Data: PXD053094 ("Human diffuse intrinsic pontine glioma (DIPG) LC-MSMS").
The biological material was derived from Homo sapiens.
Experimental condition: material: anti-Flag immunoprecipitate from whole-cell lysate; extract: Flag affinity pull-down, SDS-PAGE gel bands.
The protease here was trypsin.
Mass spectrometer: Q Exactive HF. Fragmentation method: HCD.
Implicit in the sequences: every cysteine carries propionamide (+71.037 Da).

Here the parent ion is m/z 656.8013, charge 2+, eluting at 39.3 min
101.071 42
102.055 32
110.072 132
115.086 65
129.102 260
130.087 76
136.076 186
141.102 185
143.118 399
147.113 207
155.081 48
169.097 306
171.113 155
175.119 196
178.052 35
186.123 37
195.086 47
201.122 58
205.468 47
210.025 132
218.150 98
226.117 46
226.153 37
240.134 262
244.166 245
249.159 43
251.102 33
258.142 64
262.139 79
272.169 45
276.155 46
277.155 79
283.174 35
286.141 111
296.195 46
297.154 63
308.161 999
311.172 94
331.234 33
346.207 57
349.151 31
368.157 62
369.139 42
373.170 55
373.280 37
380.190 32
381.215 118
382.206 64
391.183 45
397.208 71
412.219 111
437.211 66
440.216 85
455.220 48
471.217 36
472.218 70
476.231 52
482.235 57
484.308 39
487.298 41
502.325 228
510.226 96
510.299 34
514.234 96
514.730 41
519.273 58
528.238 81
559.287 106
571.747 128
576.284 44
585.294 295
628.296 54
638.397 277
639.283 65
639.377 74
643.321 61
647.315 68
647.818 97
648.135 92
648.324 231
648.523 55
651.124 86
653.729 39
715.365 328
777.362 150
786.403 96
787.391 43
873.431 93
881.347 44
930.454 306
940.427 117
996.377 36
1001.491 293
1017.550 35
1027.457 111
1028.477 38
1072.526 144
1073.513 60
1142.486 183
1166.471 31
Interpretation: GLDSYEEKEDK [99%]
Mods: none; Precursor error: +3.8 ppm; Share of listed intensity explained: 26%; Cleavages seen: 10 of 10; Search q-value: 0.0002; Source protein: Centrosomal AT-AC splicing factor (CENATAC, Q86UT8); Measured neutral mass: 1311.588 Da; Order not fixed by the main ion series: none
Peak annotations: {"143.12": "a2", "129.10": "y1-18", "648.32": "y5", "147.11": "y1", "136.08": "imm Y", "1142.49": "y9", "171.11": "b2", "777.36": "y6", "571.75": "y9(2+)", "940.43": "y7", "1027.46": "y8", "286.14": "b3", "514.23": "y8(2+)", "262.14": "y2", "130.09": "y1-17", "258.14": "a3", "519.27": "y4", "373.17": "b4", "628.30": "y10(2+)", "391.18": "y3", "102.06": "imm E", "1166.47": "b10"}